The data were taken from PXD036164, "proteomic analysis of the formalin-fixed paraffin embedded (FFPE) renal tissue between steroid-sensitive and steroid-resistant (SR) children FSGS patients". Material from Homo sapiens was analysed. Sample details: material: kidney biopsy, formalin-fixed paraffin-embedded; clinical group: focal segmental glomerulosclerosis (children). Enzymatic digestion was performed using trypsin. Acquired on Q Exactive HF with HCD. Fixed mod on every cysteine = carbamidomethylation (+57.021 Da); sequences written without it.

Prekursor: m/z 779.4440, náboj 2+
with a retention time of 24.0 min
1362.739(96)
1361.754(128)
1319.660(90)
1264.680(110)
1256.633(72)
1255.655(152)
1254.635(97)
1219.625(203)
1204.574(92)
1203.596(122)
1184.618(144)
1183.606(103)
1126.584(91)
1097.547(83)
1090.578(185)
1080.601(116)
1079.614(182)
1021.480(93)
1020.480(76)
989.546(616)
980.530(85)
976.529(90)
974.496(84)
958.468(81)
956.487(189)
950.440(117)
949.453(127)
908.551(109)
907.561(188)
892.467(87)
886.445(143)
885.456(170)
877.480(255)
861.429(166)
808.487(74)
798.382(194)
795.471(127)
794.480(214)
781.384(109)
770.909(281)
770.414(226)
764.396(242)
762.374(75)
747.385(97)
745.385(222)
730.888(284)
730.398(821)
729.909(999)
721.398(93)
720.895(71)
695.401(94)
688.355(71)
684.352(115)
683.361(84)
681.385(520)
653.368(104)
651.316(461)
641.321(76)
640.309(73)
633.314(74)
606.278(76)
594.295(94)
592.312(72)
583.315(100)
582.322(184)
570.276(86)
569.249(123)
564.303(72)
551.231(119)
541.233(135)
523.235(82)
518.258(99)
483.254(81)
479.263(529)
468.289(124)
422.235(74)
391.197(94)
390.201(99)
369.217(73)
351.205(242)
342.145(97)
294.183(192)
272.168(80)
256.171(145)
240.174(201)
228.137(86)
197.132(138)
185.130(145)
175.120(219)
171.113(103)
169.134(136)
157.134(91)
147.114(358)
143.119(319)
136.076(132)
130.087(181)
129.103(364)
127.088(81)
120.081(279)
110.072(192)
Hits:
* VPK(+14.02)ENVLIGDGAGFK (prob. 90%)
PTMs: methylation on K3; Molecular formula: C71H116N18O21; Monoisotopic mass: 1556.8562 Da; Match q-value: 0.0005; Protein's organism: Homo sapiens
Labelled peaks:
y14^2	729.909
y5	479.263
b6	681.385
y7	651.316
y1-H2O	129.103
y1	147.114
internal IG-CO	143.119
precursor-NH3^2	770.909
imm(F)	120.081
y9	877.480
y3	351.205
y8	764.396
b7	794.480
y12	1219.625
internal PK(+14.02)	240.174
y2	294.183
b8	907.561
y11	1090.578
b5	582.322
b10	1079.614
y1-NH3	130.087
b2	197.132
a2	169.134
y13	1361.754
b4	468.289
b13	1264.680
internal IG	171.113
y6	594.295
y14-NH3^2	721.398
y10	976.529
internal PK(+14.02)EN	483.254
y4	422.235
internal PK(+14.02)E	369.217
b5-H2O	564.303
y14-H2O^2	720.895